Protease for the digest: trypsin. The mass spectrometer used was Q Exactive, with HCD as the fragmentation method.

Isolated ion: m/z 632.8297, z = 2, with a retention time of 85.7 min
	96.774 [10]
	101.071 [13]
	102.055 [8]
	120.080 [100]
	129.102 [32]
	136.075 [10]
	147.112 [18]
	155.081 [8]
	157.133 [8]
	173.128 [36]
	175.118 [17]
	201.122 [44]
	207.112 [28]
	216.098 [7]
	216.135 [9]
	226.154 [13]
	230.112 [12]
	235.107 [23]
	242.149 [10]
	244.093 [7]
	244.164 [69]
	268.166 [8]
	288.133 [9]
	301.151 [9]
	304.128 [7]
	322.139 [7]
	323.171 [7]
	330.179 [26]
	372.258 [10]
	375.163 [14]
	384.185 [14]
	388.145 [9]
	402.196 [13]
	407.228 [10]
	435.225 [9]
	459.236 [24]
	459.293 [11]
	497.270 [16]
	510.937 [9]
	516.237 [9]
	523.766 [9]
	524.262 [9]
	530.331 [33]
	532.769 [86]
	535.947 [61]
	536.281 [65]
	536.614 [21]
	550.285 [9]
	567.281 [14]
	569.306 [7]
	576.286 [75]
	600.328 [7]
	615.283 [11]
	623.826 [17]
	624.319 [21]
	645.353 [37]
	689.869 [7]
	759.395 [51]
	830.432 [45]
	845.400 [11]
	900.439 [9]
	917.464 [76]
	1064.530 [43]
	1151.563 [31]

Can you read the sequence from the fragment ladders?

Converting the precursor at m/z 632.8297 (2+) to neutral mass gives 1263.645 Da.

y series read C-terminus first; origin at water plus a proton (19.018):
y1 147.112: +128.094 = K
y2 244.164: +97.052 = P
y3 372.258: +128.094 = K
y4 459.293: +87.035 = S
y5 530.331: +71.038 = A
y6 645.353: +115.022 = perhaps D
y7 759.395: +114.042 = N
y8 830.432: +71.037 = A
y9 917.464: +87.032 = S
y10 1064.530: +147.066 = F
y11 1151.563: +87.033 = S
Step from the final y ion to the whole peptide (MH+): 113.09 = L/I

Starting from a proton (1.007), the b series reads from the N-terminus:
b2 201.122: +200.115 = maybe L/I + S, or T + V; order not shown
b4 435.225: +234.103 = maybe A + Y, or F + S, or H + P; order not shown

Sequence with mass gaps: LSFSAN(115.022 Da)ASKPK. Read L as L or I.

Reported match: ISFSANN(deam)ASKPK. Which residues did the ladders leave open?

N(deam) accounts for the 115.022 gap (calc. 115.027).
Whole peptide: calculated 1263.646 Da, measured 1263.645.

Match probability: 0.98
Matched peaks: immonium F (120.080); y10²⁺ (532.769); y9 (917.464); y11²⁺ (576.286); y2 (244.164); y7 (759.395); y8 (830.432); b2 (201.122); y10 (1064.530); y6 (645.353); a2 (173.128); y5 (530.331); y1-H2O (129.102); y11 (1151.563); internal SF-CO (207.112); b3-H2O (330.179); y9²⁺ (459.236); internal SF (235.107); parent-NH3²⁺ (624.319); y1 (147.112); parent-H2O²⁺ (623.826); y11-H2O²⁺ (567.281); internal N(deam)ASK (402.196); y2-H2O (226.154); y4 (459.293); y3 (372.258); a4 (407.228); y9-NH3 (900.439); internal SANN(deam) (388.145); y10-H2O²⁺ (523.766); internal SK (216.135); b4 (435.225); internal SFS-H2O (304.128); internal SFS (322.139)